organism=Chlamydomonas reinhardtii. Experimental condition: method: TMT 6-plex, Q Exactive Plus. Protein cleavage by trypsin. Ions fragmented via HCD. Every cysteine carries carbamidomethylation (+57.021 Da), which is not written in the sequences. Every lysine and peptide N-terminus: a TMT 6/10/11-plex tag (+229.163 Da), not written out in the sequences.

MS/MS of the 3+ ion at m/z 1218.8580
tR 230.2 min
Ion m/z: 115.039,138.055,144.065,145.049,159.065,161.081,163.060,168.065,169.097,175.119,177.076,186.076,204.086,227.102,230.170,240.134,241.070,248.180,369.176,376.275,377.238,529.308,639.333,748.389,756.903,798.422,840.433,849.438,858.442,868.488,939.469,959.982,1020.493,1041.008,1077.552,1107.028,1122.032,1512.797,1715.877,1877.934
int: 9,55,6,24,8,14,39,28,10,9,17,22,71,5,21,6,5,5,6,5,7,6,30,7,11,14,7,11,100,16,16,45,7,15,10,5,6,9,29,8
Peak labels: [(175.12, "y1 +R"), (377.24, "b1 +F"), (639.33, "b3 +FD"), (138.06, "HexNAc fragment"), (144.07, "HexNAc fragment"), (168.07, "HexNAc-2H2O"), (186.08, "HexNAc-H2O"), (204.09, "HexNAc"), (756.90, "Y0++"), (858.44, "Y1++"), (959.98, "Y2++"), (1041.01, "Y3++"), (1122.03, "Y4++"), (1512.80, "Y0"), (1715.88, "Y1"), (230.17, "whole tag")]
Candidates, best first:
* FFDGLNTSVAGR carrying about 2142 Da of N-glycan of unsettled composition, 90%
Precursor neutral mass: 3653.552 Da